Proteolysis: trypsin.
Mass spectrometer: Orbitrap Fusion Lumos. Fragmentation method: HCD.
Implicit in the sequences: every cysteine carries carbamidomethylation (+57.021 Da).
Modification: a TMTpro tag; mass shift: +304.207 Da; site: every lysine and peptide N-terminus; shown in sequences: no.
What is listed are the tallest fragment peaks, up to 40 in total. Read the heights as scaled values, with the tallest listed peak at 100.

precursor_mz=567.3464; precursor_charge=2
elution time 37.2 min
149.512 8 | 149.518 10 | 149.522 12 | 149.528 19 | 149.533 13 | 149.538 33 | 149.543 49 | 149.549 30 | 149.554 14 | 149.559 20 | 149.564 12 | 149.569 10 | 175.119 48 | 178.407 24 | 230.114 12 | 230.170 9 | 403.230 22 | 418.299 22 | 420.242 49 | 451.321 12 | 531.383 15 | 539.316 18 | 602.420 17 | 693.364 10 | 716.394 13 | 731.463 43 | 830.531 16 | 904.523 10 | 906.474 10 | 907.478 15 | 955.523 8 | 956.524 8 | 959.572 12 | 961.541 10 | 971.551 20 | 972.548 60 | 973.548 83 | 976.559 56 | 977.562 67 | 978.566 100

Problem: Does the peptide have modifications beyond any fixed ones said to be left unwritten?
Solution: Modifications to report: none.

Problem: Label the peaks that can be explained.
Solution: {"175.12": "y_1", "403.23": "y_3", "716.39": "y_6", "418.30": "b_1", "531.38": "b_2", "602.42": "b_3", "731.46": "b_4", "959.57": "b_6"}

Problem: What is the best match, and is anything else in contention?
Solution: LLAELDR (strong)

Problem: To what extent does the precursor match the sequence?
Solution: Calculated m/z 567.3461 implies an error of +0.5 ppm.

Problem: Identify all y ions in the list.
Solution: y1, y3 and y6.

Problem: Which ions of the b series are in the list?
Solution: b1, b2, b3, b4 and b6.

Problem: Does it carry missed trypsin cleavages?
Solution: Count: 0.